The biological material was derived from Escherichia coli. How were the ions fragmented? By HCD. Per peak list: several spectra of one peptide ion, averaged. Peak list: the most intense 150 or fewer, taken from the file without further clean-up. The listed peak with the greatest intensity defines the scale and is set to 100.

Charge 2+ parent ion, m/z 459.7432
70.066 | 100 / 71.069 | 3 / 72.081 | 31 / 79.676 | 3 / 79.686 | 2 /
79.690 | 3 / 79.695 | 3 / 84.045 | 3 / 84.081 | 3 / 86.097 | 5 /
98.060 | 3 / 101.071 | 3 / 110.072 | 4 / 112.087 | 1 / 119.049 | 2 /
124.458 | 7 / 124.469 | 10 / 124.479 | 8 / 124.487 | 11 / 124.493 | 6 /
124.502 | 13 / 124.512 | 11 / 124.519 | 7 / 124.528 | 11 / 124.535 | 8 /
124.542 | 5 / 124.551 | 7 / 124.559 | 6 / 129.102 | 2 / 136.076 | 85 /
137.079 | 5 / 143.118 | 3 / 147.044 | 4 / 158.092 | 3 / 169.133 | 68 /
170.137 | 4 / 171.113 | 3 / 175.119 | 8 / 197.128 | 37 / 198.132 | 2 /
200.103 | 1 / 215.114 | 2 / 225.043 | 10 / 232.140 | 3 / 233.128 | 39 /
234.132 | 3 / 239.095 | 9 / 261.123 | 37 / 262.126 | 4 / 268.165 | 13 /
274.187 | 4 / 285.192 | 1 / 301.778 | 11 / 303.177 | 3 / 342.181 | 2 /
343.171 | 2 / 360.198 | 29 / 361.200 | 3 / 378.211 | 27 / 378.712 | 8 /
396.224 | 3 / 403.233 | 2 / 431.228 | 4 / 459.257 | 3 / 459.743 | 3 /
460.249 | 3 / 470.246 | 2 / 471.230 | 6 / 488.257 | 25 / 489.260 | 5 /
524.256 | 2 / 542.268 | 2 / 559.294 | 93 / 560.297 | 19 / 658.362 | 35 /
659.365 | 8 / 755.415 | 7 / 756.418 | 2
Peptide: YPVAQGAGR
Confidence in the match: 99%
Modifications: none | Explained intensity: 64% | Organism: Escherichia coli
What each peak is:
m/z 175.12: y1
m/z 232.14: y2
m/z 303.18: y3
m/z 488.26: y5
m/z 658.36: y7
m/z 755.42: y8
m/z 378.21: y8^2
m/z 261.12: b2
m/z 431.23: b4
m/z 158.09: y1-17
m/z 215.11: y2-17
m/z 343.17: y4-17
m/z 471.23: y5-17
m/z 342.18: b3-18
m/z 233.13: a2
m/z 403.23: a4
m/z 459.74: precursor^2
m/z 143.12: internal-VA-28
m/z 169.13: internal-PV-28
m/z 171.11: internal-VA
m/z 197.13: internal-PV
m/z 200.10: internal-AQ
m/z 268.17: internal-PVA
m/z 396.22: internal-PVAQ
m/z 70.07: imm(P)
m/z 72.08: imm(V)
m/z 84.05: imm(Q-17)
m/z 101.07: imm(Q)
m/z 112.09: imm(R-17)
m/z 136.08: imm(Y)
m/z 71.07: imm(P) M+1
m/z 137.08: imm(Y) M+1
m/z 170.14: internal-PV-28 M+1
m/z 198.13: internal-PV M+1
m/z 234.13: a2 M+1
m/z 262.13: b2 M+1
m/z 378.71: y8^2 M+1
m/z 489.26: y5 M+1
m/z 659.37: y7 M+1
m/z 756.42: y8 M+1